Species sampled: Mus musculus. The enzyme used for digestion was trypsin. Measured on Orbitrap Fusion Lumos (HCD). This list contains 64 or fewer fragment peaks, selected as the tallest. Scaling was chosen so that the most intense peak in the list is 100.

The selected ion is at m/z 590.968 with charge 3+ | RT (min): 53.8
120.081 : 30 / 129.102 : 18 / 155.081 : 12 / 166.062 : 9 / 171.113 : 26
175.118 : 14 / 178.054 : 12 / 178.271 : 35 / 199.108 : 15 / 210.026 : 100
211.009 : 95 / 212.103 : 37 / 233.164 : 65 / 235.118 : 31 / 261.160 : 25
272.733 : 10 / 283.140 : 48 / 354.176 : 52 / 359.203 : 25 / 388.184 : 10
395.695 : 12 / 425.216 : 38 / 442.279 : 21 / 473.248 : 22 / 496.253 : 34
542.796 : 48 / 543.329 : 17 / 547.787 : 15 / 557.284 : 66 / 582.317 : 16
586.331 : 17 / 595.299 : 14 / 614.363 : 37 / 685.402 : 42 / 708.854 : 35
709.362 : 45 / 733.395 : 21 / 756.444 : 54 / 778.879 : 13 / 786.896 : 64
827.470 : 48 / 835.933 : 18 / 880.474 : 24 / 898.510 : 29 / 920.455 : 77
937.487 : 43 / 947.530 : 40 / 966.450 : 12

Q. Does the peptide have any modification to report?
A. Nope.

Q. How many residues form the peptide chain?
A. The peptide is 16 residues long.

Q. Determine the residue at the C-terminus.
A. Arginine, written R.

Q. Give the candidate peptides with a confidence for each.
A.
1. TPGVVENHGFFLNPSR, probability 0.99

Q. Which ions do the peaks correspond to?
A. 120.081 imm F, 171.113 a2, 175.118 y1, 199.108 b2, 359.203 y3, 473.248 y4, 557.284 y15^3, 586.331 y5, 708.854 y12^2, 733.395 y6, 786.896 y14^2, 880.474 y7, 920.455 y8-NH3, 937.487 y8